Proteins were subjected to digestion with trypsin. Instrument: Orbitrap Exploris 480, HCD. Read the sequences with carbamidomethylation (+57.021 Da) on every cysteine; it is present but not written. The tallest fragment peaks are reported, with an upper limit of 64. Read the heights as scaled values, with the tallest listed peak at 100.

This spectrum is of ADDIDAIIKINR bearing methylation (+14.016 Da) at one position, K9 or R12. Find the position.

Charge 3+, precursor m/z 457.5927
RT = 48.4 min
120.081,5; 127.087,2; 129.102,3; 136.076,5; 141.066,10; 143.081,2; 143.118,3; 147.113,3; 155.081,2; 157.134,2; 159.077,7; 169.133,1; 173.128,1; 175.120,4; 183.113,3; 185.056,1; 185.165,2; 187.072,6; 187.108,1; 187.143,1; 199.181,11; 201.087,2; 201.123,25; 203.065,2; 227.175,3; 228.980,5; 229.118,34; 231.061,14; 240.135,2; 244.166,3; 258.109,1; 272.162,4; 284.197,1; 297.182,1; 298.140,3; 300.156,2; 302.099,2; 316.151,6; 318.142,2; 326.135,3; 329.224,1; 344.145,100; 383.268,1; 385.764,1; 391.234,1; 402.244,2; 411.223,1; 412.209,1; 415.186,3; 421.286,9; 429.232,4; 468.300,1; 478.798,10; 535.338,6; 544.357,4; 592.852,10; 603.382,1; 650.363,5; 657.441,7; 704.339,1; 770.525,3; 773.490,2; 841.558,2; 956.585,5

Putting the modification on K9 matches y1 at 175.120 and y3 at 402.244; putting it on R12 does not. The modification resides on K9; written in full, ADDIDAIIK[Methyl]INR.

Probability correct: 0.90
Assigned peaks:
* 159.077 = a2
* 175.120 = y1
* 187.072 = b2
* 300.156 = int. IDA
* 302.099 = b3
* 329.224 = y5++
* 344.145 = int. DDI
* 385.764 = y6++
* 402.244 = y3
* 415.186 = b4
* 421.286 = y7++
* 478.798 = y8++
* 535.338 = y9++
* 544.357 = y4
* 592.852 = y10++
* 650.363 = y11++
* 657.441 = y5
* 770.525 = y6
* 841.558 = y7
* 956.585 = y8